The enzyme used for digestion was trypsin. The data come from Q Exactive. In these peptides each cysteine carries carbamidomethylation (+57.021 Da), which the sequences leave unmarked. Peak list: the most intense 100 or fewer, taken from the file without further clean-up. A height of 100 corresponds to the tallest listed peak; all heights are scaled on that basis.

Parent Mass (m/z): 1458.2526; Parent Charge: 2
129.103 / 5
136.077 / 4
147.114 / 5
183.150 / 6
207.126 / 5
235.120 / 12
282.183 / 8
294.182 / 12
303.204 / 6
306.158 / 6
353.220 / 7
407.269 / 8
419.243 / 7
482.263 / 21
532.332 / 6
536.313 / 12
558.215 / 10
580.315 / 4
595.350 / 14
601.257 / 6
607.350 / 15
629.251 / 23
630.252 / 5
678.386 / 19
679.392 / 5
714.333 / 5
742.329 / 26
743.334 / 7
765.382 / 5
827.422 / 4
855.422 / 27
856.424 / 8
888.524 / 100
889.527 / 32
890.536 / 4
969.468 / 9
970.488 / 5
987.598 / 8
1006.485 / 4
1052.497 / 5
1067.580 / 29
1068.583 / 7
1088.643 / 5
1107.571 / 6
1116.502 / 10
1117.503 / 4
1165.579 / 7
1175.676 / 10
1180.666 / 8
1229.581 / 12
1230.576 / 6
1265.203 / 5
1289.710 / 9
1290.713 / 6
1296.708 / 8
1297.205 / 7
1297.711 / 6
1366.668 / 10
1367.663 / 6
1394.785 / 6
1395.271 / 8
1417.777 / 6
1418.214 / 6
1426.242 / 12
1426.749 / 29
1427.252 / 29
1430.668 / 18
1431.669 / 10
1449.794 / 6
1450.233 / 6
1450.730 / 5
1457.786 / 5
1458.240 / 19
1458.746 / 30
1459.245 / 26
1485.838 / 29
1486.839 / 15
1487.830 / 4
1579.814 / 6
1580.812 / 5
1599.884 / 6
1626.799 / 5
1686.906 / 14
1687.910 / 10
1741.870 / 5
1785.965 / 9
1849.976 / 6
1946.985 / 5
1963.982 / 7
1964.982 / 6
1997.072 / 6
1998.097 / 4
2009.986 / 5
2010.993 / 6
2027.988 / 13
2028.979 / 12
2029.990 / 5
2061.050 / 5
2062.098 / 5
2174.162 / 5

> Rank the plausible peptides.
YCPHALINM[Oxidation]ISNPVNSTVPIAAEIFK
Estimated confidence: confident

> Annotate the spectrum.
y1-H2O (129.10); immonium Y (136.08); y1 (147.11); int(PH-CO) (207.13); int(PH) (235.12); int(PIA) (282.18); y2 (294.18); int(PHA) (306.16); int(PIAA) (353.22); y3 (407.27); int(PHAL) (419.24); int(PIAAE) (482.26); y4 (536.31); b4 (558.22); int(PIAAEI) (595.35); a5 (601.26); y5 (607.35); b5 (629.25); b5 13C (630.25); y6 (678.39); y6 13C (679.39); b6 (742.33); b6 13C (743.33); a7 (827.42); b7 (855.42); b7 13C (856.42); y8 (888.52); y8 13C (889.53); y8 13C2 (890.54); b8 (969.47); y9 (987.60); b9-CH4SO (1052.50); y10 (1088.64); b9 (1116.50); b9 13C (1117.50); y11 (1175.68); b10 (1229.58); b10 13C (1230.58); y12 (1289.71); y12 13C (1290.71); y24²⁺ (1296.71); y24²⁺ 13C (1297.21); y24²⁺ 13C2 (1297.71); b12-CH4SO (1366.67); b12-CH4SO 13C (1367.66); b12 (1430.67); b12 13C (1431.67); y14 (1485.84); y14 13C (1486.84); y14 13C2 (1487.83); y15 (1599.88); b14 (1626.80); y16 (1686.91); y16 13C (1687.91); b18-CH4SO (1963.98); b18-CH4SO 13C (1964.98); y19-CH4SO (1997.07); b18-H2O (2009.99); b18-H2O 13C (2010.99); b18 (2027.99); b18 13C (2028.98); b18 13C2 (2029.99); y19 (2061.05); y20 (2174.16)

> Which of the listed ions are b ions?
b4, b5, b6, b7, b8, b9, b10, b12, b14 and b18.

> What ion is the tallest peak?
The ion observed at m/z 888.524 is y8. It represents the last 8 residues (PIAAEIFK), charge 1+.